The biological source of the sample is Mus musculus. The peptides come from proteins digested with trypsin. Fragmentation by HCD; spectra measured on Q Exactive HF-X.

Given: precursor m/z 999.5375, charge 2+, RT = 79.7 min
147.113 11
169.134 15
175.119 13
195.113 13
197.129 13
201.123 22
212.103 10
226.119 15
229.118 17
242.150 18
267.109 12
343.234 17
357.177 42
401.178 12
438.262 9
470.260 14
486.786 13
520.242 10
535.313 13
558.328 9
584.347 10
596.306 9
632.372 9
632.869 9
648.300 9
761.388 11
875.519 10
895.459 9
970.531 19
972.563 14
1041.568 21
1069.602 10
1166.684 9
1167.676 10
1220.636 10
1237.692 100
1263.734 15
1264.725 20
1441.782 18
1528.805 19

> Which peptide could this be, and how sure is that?
* DLQLSGFPVAGNLQSQPVK, 0.99

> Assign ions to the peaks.
y1 147.11
int(PV-CO) 169.13
int(PV) 197.13
a2 201.12
int(QP) 226.12
b2 229.12
int(LQ) 242.15
y3 343.23
b3 357.18
b4 470.26
y5 558.33
b6-H2O 596.31
b7 761.39
y9 970.53
y10 1041.57
y12 1237.69
y14 1441.78
y15 1528.81

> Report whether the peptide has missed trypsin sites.
No missed sites.

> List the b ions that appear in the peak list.
b2, b3, b4 and b7.

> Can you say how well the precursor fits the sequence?
Referenced to the computed m/z of 999.5364, the error is +1.1 ppm.

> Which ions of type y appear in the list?
y1, y3, y5, y9, y10, y12, y14 and y15.